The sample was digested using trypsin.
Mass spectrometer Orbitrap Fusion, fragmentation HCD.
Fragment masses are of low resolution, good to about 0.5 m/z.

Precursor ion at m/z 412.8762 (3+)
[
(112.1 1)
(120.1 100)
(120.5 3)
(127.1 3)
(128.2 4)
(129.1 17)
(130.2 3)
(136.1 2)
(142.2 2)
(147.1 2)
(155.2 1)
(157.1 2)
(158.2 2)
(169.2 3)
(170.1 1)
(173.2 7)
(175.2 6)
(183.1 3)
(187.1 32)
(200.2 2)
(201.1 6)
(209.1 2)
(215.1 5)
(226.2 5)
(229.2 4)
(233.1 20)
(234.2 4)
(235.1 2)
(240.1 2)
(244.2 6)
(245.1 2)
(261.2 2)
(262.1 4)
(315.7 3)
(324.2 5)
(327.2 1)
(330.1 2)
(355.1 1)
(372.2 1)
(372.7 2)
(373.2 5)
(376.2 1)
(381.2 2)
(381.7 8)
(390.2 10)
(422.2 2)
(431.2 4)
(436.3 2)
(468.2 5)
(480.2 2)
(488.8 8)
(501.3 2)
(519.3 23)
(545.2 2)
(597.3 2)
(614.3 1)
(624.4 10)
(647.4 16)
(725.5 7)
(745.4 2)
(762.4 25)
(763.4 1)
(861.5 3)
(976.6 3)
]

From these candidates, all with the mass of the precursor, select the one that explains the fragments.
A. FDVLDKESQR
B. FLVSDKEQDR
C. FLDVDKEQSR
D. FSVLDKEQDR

FLDVDKEQSR, listed as C. Matched b and y ions by option: 9 for A, 6 for B, 15 for C and 5 for D.

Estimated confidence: firm
Annotation:
| m/z | ion |
|---|---|
| 175.2 | y1 +R |
| 262.1 | y2 +S |
| 390.2 | y3 +Q |
| 519.3 | y4 +E |
| 647.4 | y5 +K |
| 324.2 | y5++ |
| 762.4 | y6 +D |
| 381.7 | y6++ |
| 861.5 | y7 +V |
| 431.2 | y7++ |
| 976.6 | y8 +D |
| 261.2 | b2 +FL |
| 501.3 | y4-H2O |
| 745.4 | y6-NH3 |
| 233.1 | a2 |
| 120.1 | Imm-F |
| 763.4 | y6 isotope |